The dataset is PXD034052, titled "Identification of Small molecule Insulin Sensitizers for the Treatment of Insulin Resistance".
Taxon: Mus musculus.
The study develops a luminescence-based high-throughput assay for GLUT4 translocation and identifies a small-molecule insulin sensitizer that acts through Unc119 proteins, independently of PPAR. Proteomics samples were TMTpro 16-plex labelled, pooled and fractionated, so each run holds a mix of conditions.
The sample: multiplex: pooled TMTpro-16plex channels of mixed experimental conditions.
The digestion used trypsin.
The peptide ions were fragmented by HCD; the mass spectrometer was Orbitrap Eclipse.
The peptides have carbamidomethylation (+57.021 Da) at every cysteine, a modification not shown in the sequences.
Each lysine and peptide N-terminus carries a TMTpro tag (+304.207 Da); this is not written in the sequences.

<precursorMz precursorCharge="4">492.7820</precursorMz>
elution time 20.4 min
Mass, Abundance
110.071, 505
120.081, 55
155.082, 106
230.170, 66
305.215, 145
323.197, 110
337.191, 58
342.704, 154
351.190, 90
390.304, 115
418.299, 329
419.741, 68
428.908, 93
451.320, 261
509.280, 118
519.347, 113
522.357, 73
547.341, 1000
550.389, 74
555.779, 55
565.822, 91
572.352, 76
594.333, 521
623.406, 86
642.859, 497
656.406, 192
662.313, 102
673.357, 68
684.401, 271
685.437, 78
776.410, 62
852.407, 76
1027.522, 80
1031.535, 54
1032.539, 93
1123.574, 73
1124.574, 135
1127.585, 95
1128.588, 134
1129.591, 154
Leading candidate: IEHPGLSIGDTAK with a sodium ion in place of a proton (+21.982 Da); the site is not settled
Posterior probability: 90%
Also possible: none
Precursor neutral mass: 1967.099 Da
Annotated peaks: 451.320 [y1], 522.357 [y2], 623.406 [y3], 509.280 [y7++], 565.822 [y8++], 594.333 [y9++], 642.859 [y10++], 418.299 [b1], 547.341 [b2], 684.401 [b3], 342.704 [b3++], 419.741 [b5++], 673.357 [b10++], 390.304 [a1], 519.347 [a2], 656.406 [a3], 155.082 [PG internal], 110.071 [imm. H], 305.215 [intact tag]